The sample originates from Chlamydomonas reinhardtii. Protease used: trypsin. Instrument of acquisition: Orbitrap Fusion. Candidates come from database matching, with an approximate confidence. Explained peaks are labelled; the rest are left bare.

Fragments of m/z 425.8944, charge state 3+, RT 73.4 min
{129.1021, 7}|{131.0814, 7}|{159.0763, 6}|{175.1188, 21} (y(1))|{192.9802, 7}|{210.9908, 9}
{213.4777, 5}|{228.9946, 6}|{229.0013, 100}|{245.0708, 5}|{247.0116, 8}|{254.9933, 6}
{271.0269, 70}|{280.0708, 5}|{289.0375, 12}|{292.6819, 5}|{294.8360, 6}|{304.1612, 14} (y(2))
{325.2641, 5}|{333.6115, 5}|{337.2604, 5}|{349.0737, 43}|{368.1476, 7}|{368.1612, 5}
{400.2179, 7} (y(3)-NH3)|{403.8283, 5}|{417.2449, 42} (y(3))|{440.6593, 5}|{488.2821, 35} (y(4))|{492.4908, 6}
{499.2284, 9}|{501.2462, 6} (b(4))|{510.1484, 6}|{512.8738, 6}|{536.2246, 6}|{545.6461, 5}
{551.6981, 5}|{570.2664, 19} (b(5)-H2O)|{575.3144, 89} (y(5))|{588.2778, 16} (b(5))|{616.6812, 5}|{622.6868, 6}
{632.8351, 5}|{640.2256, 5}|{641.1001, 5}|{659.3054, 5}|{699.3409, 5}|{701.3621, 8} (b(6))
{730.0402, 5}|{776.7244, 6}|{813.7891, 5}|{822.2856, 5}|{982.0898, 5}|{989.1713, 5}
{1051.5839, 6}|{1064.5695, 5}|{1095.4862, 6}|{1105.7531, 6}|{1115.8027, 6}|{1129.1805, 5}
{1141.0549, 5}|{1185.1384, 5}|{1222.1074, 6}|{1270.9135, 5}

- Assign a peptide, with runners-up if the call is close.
  DKWASISALER (0.99)

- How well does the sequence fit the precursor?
  The calculated m/z is 425.8946, so the error is -0.4 ppm.

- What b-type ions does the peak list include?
  b4, b5 and b6.

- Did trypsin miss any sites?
  The peptide has 1, after K2.

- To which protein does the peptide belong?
  HMG box domain-containing protein (CHLRE_16g672300v5, A8J3F0), residues 98 to 108.